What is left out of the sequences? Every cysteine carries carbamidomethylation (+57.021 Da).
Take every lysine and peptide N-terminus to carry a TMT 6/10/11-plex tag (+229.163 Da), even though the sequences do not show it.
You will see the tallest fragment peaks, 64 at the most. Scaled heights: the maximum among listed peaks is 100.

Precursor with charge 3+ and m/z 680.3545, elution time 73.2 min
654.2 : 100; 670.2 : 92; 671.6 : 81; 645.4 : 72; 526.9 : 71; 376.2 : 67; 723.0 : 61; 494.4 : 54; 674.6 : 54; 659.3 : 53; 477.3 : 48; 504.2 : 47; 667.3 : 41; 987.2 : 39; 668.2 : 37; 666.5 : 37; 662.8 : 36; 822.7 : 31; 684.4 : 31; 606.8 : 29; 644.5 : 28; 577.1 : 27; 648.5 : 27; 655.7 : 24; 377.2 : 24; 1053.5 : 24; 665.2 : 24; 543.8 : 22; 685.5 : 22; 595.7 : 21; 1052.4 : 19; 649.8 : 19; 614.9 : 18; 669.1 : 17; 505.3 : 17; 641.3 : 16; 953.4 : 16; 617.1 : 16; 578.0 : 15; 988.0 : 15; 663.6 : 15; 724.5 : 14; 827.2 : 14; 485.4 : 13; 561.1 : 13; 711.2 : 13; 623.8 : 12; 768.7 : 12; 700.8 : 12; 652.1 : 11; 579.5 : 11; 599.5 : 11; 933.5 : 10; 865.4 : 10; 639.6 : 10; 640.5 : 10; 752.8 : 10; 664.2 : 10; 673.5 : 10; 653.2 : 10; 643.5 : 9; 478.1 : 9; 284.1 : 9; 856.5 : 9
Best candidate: FPPVPDAVCCYQK
Posterior probability: 99%
Formula: C87[13C]8H145N19[15N]2O24S2
Calculated mass: 2038.0422 Da
Precursor mass error: -0.3 ppm
Matched intensity: 27%
Backbone bonds with an ion: 7 of 12
Source protein: E3 ubiquitin-protein ligase TTC3 (Ttc3, O88196)
Residues: 643-655
Residues whose order the peaks leave open: F1-D6
Annotation: b8++ 526.9 | y1 376.2 | y5++ 494.4 | precursor-H2O+++ 674.6 | b7++ 477.3 | y2 504.2 | y3 667.3 | b9++ 606.8 | y6++ 543.8 | y2 M+1 505.3 | b7 953.4 | y7++ 579.5

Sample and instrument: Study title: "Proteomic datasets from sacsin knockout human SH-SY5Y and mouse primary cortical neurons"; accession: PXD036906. Sample source (organism): Mus musculus. Proteins were cut into peptides with trypsin. Note that fragmentation was by CID. MS2 resolution: low (0.5 m/z tolerance).